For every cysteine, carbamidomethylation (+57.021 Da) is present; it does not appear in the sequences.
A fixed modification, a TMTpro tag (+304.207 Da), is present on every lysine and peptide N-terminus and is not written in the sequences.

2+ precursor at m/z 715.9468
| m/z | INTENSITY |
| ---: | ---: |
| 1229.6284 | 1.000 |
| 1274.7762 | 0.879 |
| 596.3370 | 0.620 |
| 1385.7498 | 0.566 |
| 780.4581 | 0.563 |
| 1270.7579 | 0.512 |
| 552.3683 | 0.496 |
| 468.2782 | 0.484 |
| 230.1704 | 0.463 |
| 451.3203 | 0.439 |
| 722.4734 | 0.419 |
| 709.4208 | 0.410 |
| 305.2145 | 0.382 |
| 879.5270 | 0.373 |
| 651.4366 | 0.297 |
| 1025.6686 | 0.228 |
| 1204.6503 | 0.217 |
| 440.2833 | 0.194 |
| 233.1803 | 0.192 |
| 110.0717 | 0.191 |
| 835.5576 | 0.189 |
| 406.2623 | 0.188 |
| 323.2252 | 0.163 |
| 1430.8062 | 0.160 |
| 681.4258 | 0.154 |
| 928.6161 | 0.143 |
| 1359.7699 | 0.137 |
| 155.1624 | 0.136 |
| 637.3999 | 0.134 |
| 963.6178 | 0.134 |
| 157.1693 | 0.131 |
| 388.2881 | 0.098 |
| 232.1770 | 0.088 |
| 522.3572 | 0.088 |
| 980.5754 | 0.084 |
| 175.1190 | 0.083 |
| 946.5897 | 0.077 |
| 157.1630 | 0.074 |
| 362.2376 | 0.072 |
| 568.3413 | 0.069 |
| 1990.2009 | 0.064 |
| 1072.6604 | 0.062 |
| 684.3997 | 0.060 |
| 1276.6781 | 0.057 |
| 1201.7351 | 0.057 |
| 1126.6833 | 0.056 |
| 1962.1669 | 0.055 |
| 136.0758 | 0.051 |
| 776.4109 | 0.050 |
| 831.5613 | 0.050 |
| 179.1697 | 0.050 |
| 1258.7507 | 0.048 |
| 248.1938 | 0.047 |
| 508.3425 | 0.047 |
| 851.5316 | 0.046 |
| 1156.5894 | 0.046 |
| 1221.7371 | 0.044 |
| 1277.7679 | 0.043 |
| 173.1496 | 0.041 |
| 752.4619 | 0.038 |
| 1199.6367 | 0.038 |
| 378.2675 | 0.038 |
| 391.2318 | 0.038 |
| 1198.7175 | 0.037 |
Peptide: YQIAVTK
Probability: 80%
Runners-up: YQLAVTK [15%]
Leucine and isoleucine cannot be told apart here.
Annotation (top candidate): {"451.3203": "y1", "552.3683": "y2", "651.4366": "y3", "722.4734": "y4", "835.5576": "y5", "963.6178": "y6", "468.2782": "b1", "596.3370": "b2", "709.4208": "b3", "780.4581": "b4", "879.5270": "b5", "980.5754": "b6", "946.5897": "y6-NH3", "440.2833": "a1", "568.3413": "a2", "681.4258": "a3", "752.4619": "a4", "851.5316": "a5", "136.0758": "imm. Y", "305.2145": "intact tag"}

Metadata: In terms of species, the sample is from Python bivittatus. Recorded for this sample: material: heart ventricle tissue; mixed: pooled feeding timepoints (TMT multiplex). Cleaved with trypsin. The spectra were recorded on Q Exactive HF-X. Processing: isotope clusters collapsed and converted to charge 1; other peaks left as measured.